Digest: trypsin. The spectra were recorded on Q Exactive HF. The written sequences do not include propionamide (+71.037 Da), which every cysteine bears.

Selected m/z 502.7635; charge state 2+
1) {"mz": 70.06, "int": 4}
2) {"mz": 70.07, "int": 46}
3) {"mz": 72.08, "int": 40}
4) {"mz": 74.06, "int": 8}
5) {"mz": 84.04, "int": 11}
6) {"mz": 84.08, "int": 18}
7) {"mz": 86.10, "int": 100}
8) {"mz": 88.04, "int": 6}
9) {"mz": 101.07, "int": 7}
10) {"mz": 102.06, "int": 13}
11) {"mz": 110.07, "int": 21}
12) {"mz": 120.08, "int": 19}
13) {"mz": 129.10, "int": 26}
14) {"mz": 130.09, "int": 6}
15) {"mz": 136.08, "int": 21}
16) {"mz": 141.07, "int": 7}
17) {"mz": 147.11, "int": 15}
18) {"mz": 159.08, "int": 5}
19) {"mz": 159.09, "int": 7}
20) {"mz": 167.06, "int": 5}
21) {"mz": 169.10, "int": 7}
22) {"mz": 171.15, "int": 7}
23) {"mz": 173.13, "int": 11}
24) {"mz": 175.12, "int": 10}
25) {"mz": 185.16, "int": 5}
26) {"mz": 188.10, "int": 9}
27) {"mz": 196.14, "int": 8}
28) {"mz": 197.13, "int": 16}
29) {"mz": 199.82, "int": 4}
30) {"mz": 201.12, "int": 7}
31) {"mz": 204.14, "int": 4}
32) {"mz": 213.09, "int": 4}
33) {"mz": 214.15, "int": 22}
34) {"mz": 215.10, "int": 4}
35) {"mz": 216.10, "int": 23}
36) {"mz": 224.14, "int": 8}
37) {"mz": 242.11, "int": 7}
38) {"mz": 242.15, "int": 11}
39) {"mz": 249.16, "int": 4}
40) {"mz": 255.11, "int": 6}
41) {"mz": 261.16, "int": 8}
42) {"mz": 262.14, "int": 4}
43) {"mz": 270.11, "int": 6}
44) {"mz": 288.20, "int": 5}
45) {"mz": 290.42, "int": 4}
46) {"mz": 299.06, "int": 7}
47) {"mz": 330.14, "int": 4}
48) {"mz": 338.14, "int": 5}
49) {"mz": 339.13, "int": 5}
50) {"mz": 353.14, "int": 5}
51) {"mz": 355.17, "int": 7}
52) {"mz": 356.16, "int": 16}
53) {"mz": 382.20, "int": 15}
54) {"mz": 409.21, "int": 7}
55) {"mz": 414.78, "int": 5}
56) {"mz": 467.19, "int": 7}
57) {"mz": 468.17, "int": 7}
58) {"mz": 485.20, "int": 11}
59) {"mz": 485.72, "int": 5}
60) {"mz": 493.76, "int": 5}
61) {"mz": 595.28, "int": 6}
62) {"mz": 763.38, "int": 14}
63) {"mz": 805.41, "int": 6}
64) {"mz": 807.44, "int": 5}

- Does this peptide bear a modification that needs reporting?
  Negative.

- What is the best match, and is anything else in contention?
  #1 QLPAWFDK (high, 98%)

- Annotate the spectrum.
  70.07 [immonium P], 84.04 [immonium Q-NH3], 84.08 [immonium K-NH3], 86.10 [immonium L/I], 88.04 [immonium D], 101.07 [a1], 120.08 [immonium F], 129.10 [y1-H2O], 130.09 [y1-NH3], 147.11 [y1], 159.09 [immonium W], 214.15 [a2], 224.14 [b2-H2O], 242.15 [b2], 262.14 [y2], 382.20 [y6++], 409.21 [y3], 493.76 [p-H2O++], 595.28 [y4], 763.38 [y6]

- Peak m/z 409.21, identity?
  m/z 409.21 is y3: the last 3 residues (FDK), charge 1+.

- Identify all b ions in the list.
  b2.

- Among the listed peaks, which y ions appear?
  y1, y2, y3, y4 and y6.